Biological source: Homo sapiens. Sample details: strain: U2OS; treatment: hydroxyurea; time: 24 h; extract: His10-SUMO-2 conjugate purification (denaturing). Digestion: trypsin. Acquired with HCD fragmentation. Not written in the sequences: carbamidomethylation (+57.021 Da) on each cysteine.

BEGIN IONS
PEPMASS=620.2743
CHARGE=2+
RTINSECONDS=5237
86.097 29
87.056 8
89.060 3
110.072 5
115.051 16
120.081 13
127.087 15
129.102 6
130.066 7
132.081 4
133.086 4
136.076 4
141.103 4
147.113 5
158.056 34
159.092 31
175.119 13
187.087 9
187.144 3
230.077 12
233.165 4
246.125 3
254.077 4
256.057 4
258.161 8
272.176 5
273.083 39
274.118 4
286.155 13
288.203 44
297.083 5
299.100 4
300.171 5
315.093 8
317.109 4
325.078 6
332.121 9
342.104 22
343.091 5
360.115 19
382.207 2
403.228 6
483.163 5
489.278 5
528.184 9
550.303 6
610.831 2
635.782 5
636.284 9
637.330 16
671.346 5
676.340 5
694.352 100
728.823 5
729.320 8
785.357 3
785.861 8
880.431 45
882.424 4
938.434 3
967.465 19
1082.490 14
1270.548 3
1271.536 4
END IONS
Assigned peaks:
m/z 175.119: y1
m/z 288.203: y2
m/z 403.228: y3
m/z 550.303: y4
m/z 637.330: y5
m/z 694.352: y6
m/z 880.431: y7
m/z 967.465: y8
m/z 1082.490: y9
m/z 158.056: b1
m/z 273.083: b2
m/z 360.115: b3
m/z 676.340: y6-H2O
m/z 256.057: b2-NH3
m/z 342.104: b3-H2O
m/z 343.091: b3-NH3
m/z 528.184: b4-H2O
m/z 332.121: a3
m/z 246.125: SW-CO internal
m/z 274.118: SW internal
m/z 86.097: Imm-L/I
m/z 87.056: Imm-N
m/z 120.081: Imm-F
m/z 159.092: Imm-W
Top candidate: [+43.0058]-NDSWGSFDLR
Confidence: 99%
Theoretical neutral mass: 1238.5316 Da
Matched intensity: 68%
Source protein: FMR1-interacting protein NUFIP2 (NUFIP2, Q7Z417)
Residues: 650-659
Neutral mass: 1238.534 Da
Order taken from the database: none